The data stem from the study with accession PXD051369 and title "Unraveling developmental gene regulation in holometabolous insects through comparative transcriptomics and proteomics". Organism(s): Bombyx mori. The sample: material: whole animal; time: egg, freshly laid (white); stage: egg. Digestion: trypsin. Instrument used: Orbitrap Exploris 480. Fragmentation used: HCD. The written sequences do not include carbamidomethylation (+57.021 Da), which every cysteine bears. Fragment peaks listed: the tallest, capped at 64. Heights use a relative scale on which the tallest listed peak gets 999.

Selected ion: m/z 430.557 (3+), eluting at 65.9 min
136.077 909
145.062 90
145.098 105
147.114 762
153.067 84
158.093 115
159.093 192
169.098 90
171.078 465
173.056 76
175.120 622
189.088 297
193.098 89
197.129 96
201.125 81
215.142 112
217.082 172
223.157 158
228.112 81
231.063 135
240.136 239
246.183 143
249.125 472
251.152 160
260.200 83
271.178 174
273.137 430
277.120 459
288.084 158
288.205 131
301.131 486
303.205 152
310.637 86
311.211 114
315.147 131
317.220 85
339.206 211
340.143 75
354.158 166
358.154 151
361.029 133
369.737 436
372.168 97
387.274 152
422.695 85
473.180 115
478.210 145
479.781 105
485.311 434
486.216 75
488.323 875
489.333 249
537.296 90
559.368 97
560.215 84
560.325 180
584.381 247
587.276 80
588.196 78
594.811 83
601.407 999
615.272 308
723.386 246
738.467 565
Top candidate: TDDGYHLTVLR
Estimated confidence: 0.99
Chemical formula: C56H88N16O19
Monoisotopic mass: 1288.6412 Da
Matched intensity: 56%
Bond coverage: 9 of 10
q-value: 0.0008
Organism: Bombyx mori
Residues whose order the peaks leave open: G4-Y5
Fragment matches:
ion	m/z
y5	601.407
imm. Y	136.077
y4	488.323
y1	175.120
y6	738.467
YH internal	301.131
y6++	369.737
YH-CO internal	273.137
a2	189.088
y5-NH3	584.381
y2-NH3	271.178
b2	217.082
HL internal	251.152
DDG internal	288.084
HL-CO internal	223.157
y3	387.274
GYH internal	358.154
DD internal	231.063
y2	288.205
y1-NH3	158.093
DGYH internal	473.180
LT internal	215.142
y8++	479.781
LT-H2O internal	197.129
y9++	537.296
DG-CO internal	145.062
y10++	594.811
TV internal	201.125
DG internal	173.056